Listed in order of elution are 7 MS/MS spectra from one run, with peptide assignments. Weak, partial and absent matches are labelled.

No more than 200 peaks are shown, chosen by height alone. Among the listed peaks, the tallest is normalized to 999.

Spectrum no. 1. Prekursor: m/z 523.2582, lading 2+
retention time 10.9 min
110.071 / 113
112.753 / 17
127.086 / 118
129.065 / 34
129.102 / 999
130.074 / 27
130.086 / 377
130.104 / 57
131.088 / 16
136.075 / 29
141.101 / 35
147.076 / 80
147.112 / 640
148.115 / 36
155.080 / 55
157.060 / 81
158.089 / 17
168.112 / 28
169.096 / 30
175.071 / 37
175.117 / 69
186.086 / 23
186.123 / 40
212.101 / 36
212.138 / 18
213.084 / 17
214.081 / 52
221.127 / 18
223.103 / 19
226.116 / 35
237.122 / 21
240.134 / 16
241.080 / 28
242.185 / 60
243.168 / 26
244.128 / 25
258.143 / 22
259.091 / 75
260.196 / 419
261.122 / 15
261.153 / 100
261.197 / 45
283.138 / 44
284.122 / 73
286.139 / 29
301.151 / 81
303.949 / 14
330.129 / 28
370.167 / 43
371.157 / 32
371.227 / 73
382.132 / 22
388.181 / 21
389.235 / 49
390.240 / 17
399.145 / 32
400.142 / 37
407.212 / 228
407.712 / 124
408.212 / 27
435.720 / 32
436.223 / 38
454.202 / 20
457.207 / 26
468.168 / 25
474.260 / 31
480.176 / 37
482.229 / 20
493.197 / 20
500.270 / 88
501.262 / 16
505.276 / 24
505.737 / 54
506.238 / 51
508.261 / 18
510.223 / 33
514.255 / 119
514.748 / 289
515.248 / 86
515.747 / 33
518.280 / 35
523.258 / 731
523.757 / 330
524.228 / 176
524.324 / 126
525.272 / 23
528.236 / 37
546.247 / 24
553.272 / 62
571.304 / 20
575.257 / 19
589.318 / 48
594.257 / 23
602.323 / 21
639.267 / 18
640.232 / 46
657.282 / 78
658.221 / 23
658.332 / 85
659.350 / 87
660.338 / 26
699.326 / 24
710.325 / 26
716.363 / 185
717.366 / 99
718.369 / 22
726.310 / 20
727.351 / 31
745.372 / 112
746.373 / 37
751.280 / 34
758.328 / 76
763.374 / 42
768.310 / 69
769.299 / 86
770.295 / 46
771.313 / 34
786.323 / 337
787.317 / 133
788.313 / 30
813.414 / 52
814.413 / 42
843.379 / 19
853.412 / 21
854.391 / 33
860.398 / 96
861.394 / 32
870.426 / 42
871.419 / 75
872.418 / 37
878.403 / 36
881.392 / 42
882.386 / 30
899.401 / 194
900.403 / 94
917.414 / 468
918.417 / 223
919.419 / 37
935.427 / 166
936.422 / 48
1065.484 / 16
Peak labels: internal SS(-18.01)-CO (129.065); y1-H2O (129.102); y1-NH3 (130.086); y1-H2O+i (130.104); y1-NH3+i (131.088); y1 (147.112); y1+i (148.115); internal SS(-18.01) (157.060); b2-H2O (168.112); b2-NH3 (169.096); b2 (186.123); internal EE-H2O (241.080); y2-H2O (242.185); y2-NH3 (243.168); internal EE (259.091); y2 (260.196); y2+i (261.197); b3-H2O (283.138); b3-NH3 (284.122); b3 (301.151); internal AEE (330.129); b4-H2O (370.167); b4-NH3 (371.157); y3-H2O (371.227); b4 (388.181); y3 (389.235); y3+i (390.240); b5 (457.207); y4-H2O (500.270); b6-H2O (510.223); prec-H2O(2+) (514.255); prec-NH3(2+) (514.748); prec-NH3(2+)+i (515.248); prec-NH3(2+)+2i (515.747); y4 (518.280); prec(2+) (523.258); prec(2+)+i (523.757); b6 (528.236); y5-H2O (571.304); y5 (589.318); b7-H2O (639.267); b7 (657.282); y6 (658.332); y7-H2O (727.351); y7 (745.372); y7+i (746.373); a8 (758.328); b8-H2O (768.310); b8-NH3 (769.299); b8-NH3+i (770.295); b8 (786.323); y8-NH3 (843.379); y8 (860.398); y8+i (861.394); b9-H2O (881.392); b9 (899.401); b9+i (900.403); y9 (917.414); y9+i (918.417); y9+2i (919.419)
Proposed peptide: KGDSS(-18.01)AEELK, probability 80%; alternatively KGDSSAE(-18.01)ELK, probability 5%; alternatively something else, probability 15%
Measured neutral mass: 1044.502 Da

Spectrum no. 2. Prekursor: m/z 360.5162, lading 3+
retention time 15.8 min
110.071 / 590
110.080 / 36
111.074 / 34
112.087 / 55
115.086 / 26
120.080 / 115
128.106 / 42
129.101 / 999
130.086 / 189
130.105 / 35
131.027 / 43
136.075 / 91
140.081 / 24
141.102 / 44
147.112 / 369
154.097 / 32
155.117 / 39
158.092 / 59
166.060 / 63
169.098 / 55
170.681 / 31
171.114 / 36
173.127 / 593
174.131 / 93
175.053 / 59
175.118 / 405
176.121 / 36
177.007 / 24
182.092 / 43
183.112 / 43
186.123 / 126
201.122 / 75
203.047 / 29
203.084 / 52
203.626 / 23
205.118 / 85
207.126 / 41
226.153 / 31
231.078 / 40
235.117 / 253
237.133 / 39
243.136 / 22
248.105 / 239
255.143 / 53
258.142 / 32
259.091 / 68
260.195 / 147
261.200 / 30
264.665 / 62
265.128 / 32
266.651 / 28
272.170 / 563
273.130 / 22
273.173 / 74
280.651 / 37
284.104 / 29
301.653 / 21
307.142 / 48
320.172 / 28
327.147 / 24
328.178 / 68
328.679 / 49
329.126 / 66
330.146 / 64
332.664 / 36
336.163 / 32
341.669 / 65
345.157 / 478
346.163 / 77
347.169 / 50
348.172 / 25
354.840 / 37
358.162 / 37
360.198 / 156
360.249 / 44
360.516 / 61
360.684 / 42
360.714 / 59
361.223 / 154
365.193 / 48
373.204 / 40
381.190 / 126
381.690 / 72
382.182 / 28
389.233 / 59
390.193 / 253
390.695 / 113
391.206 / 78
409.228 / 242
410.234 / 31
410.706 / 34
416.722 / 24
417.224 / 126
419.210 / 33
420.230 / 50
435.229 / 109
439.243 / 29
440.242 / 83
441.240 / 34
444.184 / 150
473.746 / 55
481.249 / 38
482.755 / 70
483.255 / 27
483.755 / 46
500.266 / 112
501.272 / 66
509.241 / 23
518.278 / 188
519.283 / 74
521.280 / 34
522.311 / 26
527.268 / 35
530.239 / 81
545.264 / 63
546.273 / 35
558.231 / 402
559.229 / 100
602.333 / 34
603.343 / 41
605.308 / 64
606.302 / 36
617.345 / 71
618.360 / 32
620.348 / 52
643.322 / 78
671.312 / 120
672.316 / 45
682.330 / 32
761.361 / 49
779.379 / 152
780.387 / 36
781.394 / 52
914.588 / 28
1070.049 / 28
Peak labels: H immonium (110.071); H immonium+i (111.074); R-NH3 immonium (112.087); y1-NH3 (158.092); y1 (175.118); y1+i (176.121); a2 (203.084); y3(2+) (205.118); b2 (231.078); y2-NH3 (255.143); y2 (272.170); y2+i (273.173); b3 (330.146); prec-NH3(3+) (354.840); prec(3+) (360.516); internal NLH (365.193); y3 (409.228); y3+i (410.234); y7-NH3(2+) (416.722); internal VNNL (441.240); b4 (444.184); y4 (522.311); a5 (530.239); b5 (558.231); b5+i (559.229); a6 (643.322); b6 (671.312); b6+i (672.316)
Proposed peptide: M(+15.99)T(-18.01)VNNLHPR, probability 85%; alternatively something else, probability 15%
Measured neutral mass: 1078.527 Da

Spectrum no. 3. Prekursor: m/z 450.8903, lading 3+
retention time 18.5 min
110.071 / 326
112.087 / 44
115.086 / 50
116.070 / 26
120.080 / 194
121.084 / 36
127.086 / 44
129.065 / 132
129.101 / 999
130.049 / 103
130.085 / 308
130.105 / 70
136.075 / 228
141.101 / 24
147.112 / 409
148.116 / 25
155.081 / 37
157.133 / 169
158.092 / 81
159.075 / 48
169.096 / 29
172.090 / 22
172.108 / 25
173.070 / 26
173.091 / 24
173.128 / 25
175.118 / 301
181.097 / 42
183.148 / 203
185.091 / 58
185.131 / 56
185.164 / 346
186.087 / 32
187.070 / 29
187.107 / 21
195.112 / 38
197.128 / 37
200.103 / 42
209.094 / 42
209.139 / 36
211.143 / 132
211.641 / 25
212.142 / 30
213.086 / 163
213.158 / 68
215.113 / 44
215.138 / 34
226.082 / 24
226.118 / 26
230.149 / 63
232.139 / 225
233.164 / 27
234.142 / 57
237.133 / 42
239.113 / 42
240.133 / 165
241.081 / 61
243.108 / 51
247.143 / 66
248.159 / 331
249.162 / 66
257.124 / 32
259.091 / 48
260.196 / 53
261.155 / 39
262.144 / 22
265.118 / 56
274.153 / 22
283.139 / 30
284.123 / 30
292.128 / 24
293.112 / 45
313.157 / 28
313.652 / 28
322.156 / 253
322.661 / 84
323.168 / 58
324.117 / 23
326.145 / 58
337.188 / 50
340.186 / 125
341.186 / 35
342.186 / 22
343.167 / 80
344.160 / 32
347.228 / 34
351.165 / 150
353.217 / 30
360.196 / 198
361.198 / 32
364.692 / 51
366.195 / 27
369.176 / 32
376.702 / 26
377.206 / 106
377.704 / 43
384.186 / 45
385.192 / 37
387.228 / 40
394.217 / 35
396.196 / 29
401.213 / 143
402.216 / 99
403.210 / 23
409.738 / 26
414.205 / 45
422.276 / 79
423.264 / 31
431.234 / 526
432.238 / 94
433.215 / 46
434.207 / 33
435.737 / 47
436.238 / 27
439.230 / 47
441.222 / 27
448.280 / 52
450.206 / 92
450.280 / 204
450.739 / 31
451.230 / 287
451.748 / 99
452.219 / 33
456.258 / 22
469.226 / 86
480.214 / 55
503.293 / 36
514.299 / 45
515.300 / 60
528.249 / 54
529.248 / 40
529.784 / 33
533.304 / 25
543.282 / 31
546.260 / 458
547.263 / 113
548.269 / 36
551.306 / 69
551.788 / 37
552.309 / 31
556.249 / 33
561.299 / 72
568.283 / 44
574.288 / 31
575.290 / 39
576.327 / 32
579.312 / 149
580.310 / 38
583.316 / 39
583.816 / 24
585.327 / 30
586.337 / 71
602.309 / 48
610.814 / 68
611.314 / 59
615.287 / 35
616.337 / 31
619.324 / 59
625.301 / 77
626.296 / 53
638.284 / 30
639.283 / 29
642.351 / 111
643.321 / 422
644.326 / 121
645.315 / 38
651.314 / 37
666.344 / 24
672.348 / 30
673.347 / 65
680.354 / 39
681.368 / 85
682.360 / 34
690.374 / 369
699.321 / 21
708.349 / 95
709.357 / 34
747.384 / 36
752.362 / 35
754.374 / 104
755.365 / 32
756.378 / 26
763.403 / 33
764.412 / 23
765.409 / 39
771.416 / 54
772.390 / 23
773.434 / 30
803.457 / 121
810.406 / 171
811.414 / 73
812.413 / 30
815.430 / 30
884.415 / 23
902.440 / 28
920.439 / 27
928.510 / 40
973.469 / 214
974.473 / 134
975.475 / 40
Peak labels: R-NH3 immonium (112.087); y1-NH3 (158.092); b3(2+) (169.096); y3-NH3(2+) (172.090); y1 (175.118); y2-NH3 (215.113); y2 (232.139); b2 (240.133); internal AQG (257.124); y5-NH3(2+) (265.118); internal PDA (284.123); y6-H2O(2+) (313.157); y6(2+) (322.156); y6(2+)+i (322.661); b3 (337.188); internal PLE (340.186); internal PLE+i (341.186); y3-H2O (342.186); y3-NH3 (343.167); y3 (360.196); y3+i (361.198); b7(2+) (403.210); y4-NH3 (414.205); y4 (431.234); y4+i (432.238); internal PLEE (469.226); y5-H2O (528.249); y5 (546.260); y5+i (547.263); y5+2i (548.269); b5-H2O (561.299); b5 (579.312); b5+i (580.310); y6-H2O (625.301); a6 (680.354); b6 (708.349); b6+i (709.357); b8 (920.439)
Proposed peptide: (-18.01)-EKPLEEPDAQGR, probability 60%; alternatively something else, probability 40%
Measured neutral mass: 1349.649 Da

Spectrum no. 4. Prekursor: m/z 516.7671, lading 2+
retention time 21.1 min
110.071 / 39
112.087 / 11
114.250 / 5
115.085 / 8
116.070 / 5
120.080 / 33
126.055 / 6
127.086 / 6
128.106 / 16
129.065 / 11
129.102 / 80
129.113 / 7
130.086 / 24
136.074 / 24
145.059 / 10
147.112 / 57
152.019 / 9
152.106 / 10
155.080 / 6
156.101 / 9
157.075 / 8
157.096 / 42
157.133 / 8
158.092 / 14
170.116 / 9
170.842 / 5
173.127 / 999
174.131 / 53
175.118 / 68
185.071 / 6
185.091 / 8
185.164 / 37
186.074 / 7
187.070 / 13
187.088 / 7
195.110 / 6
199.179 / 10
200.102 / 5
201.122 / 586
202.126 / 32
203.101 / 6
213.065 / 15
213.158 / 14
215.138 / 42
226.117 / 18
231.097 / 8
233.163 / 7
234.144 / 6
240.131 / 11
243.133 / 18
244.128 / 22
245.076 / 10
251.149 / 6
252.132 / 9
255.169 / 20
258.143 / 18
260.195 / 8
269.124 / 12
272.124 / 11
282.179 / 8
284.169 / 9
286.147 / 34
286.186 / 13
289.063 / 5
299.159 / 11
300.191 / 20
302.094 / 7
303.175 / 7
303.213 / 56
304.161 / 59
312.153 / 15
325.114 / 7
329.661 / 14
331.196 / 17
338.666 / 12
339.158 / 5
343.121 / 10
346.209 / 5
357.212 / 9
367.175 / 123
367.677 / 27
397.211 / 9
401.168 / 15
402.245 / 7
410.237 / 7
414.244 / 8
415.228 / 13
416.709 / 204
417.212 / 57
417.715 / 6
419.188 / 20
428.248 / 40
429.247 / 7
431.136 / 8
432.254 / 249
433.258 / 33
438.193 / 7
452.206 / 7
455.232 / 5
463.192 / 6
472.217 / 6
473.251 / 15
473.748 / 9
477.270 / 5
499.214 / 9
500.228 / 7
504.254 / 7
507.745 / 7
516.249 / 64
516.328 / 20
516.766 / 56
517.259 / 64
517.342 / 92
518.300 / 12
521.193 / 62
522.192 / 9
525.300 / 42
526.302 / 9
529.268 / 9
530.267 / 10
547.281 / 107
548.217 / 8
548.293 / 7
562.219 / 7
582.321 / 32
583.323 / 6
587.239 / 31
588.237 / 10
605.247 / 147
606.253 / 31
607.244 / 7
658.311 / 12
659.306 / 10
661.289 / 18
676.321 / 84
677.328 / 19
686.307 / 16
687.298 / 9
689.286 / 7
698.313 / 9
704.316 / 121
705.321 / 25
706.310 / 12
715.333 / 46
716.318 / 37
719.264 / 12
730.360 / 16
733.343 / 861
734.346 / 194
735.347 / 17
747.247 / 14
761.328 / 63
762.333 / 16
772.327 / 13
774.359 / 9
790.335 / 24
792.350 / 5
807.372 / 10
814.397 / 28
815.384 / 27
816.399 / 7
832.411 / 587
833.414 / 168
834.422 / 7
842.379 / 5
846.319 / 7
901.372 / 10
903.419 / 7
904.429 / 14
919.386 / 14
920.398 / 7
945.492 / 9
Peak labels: R-NH3 immonium (112.087); y1-H2O (129.102); R immonium (129.113); y1-NH3 (130.086); y1 (147.112); internal VG (157.096); a2 (173.127); a2+i (174.131); internal LV-CO (185.164); internal GE (187.070); b2 (201.122); b2+i (202.126); internal LV (213.158); internal ED (245.076); b3-H2O (282.179); internal ER (286.147); y2-NH3 (286.186); b3 (300.191); y2 (303.213); y5-H2O(2+) (329.661); y5(2+) (338.666); b4 (357.212); y6(2+) (367.175); y6(2+)+i (367.677); y3-H2O (414.244); y3-NH3 (415.228); y7(2+) (416.709); y7(2+)+i (417.212); y7(2+)+2i (417.715); internal GEDE (431.136); y3 (432.254); y3+i (433.258); y8(2+) (473.251); y8(2+)+i (473.748); prec(2+) (516.766); y4-H2O (529.268); y4 (547.281); y5-H2O (658.311); y5 (676.321); y5+i (677.328); y6-H2O (715.333); y6-NH3 (716.318); y6 (733.343); y6+i (734.346); y6+2i (735.347); y7-H2O (814.397); y7-NH3 (815.384); y7 (832.411); y7+i (833.414); y7+2i (834.422); y8 (945.492)
Proposed peptide: SLVGEDERK, probability 99%
Measured neutral mass: 1031.520 Da

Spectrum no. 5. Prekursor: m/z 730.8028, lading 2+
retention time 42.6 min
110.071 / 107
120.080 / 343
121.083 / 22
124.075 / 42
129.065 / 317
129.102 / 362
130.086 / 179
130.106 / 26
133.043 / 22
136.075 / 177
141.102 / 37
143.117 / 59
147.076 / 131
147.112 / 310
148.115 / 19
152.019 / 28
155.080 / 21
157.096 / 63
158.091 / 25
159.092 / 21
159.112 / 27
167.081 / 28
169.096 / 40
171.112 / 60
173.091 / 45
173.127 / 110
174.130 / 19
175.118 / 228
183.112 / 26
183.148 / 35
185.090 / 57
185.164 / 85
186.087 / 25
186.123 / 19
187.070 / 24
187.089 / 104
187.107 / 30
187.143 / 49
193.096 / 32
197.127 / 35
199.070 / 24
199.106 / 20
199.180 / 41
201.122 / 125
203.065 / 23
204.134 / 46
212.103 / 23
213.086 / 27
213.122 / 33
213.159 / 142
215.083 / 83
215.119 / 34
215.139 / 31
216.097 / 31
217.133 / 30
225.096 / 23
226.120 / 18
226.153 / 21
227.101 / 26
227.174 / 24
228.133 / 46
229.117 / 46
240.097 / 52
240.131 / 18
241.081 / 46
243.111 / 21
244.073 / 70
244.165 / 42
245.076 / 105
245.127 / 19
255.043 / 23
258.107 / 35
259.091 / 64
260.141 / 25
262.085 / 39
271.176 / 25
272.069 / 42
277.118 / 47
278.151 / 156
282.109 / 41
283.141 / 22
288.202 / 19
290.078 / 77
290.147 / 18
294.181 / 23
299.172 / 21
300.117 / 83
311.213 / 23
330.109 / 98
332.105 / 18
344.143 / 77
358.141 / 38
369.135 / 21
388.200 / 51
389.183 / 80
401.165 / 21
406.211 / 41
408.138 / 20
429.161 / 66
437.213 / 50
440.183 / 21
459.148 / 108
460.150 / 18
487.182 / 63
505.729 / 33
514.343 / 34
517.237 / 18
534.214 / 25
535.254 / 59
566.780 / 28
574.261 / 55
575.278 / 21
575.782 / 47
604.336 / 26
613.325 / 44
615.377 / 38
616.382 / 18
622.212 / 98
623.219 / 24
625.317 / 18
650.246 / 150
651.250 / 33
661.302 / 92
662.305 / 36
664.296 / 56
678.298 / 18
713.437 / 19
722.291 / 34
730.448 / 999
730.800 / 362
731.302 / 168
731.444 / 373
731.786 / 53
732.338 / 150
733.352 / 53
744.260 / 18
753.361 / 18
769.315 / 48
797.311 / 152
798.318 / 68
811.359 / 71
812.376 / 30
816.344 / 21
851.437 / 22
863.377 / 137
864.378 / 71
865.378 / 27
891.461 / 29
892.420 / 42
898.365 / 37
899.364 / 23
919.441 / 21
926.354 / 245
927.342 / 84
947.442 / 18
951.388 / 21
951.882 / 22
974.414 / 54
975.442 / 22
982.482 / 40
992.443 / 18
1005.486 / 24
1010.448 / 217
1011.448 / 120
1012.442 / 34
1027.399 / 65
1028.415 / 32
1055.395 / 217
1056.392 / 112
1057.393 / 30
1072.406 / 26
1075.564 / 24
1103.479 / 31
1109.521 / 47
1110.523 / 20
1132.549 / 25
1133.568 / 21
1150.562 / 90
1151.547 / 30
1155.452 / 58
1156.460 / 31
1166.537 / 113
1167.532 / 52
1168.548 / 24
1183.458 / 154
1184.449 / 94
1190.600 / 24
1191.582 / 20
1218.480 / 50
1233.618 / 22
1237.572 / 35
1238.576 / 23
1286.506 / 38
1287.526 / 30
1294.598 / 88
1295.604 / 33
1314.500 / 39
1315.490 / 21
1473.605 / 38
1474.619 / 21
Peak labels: F immonium (120.080); F immonium+i (121.083); y1-H2O (129.102); y1-NH3 (130.086); y1-H2O+i (130.106); Y immonium (136.075); y1 (147.112); y1+i (148.115); b2-CH4SO (197.127); b2-H2O (243.111); y2-H2O (260.141); y2 (278.151); b3 (358.141); y3-H2O (388.200); y3-NH3 (389.183); y3 (406.211); b4 (487.182); y4-H2O (517.237); internal FEEQ (534.214); y4 (535.254); b5 (650.246); b5+i (651.250); y5 (664.296); prec-NH3(2+) (722.291); prec(2+) (730.800); prec(2+)+i (731.302); a6 (769.315); b6 (797.311); b6+i (798.318); y6 (811.359); a7 (898.365); a7+i (899.364); b7 (926.354); y7 (974.414); a8 (1027.399); b8 (1055.395); b8+i (1056.392); b8+2i (1057.393); a9 (1155.452); a9+i (1156.460); b9 (1183.458); a10 (1286.506); b10 (1314.500)
Proposed peptide: M(+15.99)LD(-18.01)EYFEEQMK, probability 70%; alternatively something else, probability 30%
Measured neutral mass: 1459.591 Da

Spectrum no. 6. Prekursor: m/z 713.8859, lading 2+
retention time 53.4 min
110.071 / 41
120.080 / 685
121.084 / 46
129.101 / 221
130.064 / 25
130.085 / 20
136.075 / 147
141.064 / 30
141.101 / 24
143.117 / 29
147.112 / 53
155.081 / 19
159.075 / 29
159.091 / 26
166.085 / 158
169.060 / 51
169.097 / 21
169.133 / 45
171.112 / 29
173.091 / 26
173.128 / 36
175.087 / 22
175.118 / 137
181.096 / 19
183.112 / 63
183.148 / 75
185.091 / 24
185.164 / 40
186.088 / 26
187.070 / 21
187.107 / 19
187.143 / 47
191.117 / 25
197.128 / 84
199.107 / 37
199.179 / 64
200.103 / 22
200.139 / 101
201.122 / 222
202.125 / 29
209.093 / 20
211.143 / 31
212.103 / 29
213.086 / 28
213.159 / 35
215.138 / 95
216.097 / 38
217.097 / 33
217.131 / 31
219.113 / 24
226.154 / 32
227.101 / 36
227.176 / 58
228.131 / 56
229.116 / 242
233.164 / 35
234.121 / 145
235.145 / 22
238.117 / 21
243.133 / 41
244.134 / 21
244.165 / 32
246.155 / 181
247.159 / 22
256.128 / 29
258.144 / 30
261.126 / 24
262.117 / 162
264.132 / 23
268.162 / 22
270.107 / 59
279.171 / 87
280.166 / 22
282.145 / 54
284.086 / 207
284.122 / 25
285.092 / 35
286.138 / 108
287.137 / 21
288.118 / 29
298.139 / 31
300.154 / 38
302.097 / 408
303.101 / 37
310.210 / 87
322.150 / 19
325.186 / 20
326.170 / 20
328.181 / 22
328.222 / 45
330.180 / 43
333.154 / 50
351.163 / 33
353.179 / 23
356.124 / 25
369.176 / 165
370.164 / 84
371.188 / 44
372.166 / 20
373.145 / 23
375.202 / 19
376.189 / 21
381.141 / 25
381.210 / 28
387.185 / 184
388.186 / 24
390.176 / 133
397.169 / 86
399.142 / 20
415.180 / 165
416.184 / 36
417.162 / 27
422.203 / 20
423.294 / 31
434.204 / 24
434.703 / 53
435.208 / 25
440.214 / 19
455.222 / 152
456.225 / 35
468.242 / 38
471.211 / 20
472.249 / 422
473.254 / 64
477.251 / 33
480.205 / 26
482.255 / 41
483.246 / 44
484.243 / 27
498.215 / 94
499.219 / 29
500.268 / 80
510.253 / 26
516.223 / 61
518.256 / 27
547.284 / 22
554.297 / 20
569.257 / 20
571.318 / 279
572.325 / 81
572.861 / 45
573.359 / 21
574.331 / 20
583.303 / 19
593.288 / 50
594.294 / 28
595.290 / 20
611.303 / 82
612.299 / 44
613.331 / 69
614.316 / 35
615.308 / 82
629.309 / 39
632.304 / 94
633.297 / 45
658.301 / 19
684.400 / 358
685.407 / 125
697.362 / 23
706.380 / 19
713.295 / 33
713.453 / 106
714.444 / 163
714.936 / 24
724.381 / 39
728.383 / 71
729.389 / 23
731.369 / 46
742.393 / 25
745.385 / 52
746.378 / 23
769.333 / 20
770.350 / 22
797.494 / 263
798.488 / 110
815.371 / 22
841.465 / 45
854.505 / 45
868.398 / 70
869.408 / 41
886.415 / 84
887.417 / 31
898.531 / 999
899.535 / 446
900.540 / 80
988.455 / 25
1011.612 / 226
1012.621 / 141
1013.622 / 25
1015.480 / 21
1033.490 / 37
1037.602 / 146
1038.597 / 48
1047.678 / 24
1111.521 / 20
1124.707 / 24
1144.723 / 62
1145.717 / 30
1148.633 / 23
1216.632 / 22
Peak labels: -
Proposed peptide: none found
Measured neutral mass: 1425.757 Da

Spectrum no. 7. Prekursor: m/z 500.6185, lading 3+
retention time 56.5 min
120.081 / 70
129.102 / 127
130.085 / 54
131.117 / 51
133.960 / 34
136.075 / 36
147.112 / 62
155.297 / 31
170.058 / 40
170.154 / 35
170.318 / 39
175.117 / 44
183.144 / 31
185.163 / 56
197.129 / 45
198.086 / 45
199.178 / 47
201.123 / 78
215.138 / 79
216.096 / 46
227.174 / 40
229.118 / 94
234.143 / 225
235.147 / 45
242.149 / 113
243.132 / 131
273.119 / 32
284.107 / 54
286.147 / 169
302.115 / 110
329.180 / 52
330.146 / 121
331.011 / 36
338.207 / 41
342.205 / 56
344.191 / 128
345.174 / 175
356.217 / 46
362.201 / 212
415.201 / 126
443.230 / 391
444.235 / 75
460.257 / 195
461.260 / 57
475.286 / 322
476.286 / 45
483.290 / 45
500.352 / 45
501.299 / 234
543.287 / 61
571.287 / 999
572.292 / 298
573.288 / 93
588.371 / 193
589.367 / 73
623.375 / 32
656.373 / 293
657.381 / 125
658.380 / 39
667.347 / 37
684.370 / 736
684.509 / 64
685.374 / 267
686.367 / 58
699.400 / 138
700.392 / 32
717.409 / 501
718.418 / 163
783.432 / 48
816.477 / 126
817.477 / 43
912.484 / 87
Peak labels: y1-H2O (129.102); y1-NH3 (130.085); y1 (147.112); internal QS-H2O (198.086); internal LL-CO (199.178); internal VE-CO (201.123); internal EI-CO (215.138); internal QS (216.096); internal LL (227.174); internal VE (229.118); y2 (234.143); y2+i (235.147); internal LQ (242.149); internal EI (243.132); internal LQS (329.180); b3 (330.146); internal EIL-H2O (338.207); y3-H2O (344.191); y3-NH3 (345.174); internal EIL (356.217); y3 (362.201); b4 (443.230); b4+i (444.235); y4 (475.286); y4+i (476.286); b5 (571.287); b5+i (572.292); y5 (588.371); a6 (656.373); a6+i (657.381); a6+2i (658.380); b6-NH3 (667.347); b6 (684.370); b6+i (685.374); y6-H2O (699.400); y6 (717.409); y6+i (718.418); b7 (783.432); y7 (816.477); y7+i (817.477); b8 (912.484)
Proposed peptide: M(+15.99)S(-18.01)LLQLVEILQSK, probability 85%; alternatively something else, probability 15%
Measured neutral mass: 1498.834 Da

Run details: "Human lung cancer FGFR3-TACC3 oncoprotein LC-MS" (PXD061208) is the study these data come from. The sample was taken from Homo sapiens. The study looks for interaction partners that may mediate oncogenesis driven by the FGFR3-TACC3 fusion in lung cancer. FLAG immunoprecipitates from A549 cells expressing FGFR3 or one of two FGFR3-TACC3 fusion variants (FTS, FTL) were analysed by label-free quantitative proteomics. Recorded for this sample: strain: A549; material: cell lysate immunoprecipitate; extract: anti-FLAG immunoprecipitation. The digesting enzyme was trypsin. Peptides were fragmented with HCD and the spectra were recorded on Orbitrap Exploris 480.